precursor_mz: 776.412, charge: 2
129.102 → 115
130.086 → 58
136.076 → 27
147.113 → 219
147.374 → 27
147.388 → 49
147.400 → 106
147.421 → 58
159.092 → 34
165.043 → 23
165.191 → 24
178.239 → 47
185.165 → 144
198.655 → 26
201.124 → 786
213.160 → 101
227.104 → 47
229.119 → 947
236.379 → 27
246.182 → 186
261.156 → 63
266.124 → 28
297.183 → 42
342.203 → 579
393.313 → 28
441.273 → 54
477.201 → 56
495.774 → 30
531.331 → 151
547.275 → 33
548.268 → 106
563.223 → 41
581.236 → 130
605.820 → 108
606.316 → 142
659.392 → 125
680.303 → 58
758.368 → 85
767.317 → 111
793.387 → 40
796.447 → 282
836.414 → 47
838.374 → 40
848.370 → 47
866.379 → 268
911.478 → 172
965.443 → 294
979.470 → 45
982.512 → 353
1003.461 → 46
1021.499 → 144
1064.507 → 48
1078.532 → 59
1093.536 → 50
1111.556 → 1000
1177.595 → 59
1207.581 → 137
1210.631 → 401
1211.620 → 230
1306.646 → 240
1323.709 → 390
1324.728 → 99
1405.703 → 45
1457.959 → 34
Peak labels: 129.102 -> y1-H2O, 130.086 -> y1-NH3, 147.113 -> y1, 159.092 -> immonium W, 185.165 -> int(LV-CO), 201.124 -> a2, 213.160 -> int(LV), 229.119 -> b2, 246.182 -> y2, 266.124 -> int(HQ), 342.203 -> b3, 441.273 -> b4, 531.331 -> y4, 547.275 -> y9-H2O(2+), 605.820 -> y10(2+), 606.316 -> y10(2+) isotope, 659.392 -> y5, 796.447 -> y6, 911.478 -> y7, 982.512 -> y8, 1021.499 -> b9, 1093.536 -> y9-H2O, 1111.556 -> y9, 1207.581 -> b10, 1210.631 -> y10, 1306.646 -> b11, 1323.709 -> y11, 1405.703 -> b12
Peptide call: DILVEADHQWVVK (0.99)
Modifications: none | Monoisotopic mass: 1550.8093 Da | Bond coverage: 11 of 12 | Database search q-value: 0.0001 | Neutral mass: 1550.809 Da | Residues the ladder does not order: D1-I2

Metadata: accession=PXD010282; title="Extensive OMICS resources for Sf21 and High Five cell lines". Species listed for the study: Spodoptera frugiperda and Trichoplusia ni. Sample details: strain: High Five; material: cells; extract: tryptic peptides, high pH reversed-phase prefractionated; method: MaxQuant Andromeda peak list, HCD FTMS. Peptides were produced with trypsin as the protease. Charge deconvolution was applied to those fragments whose charge was readable.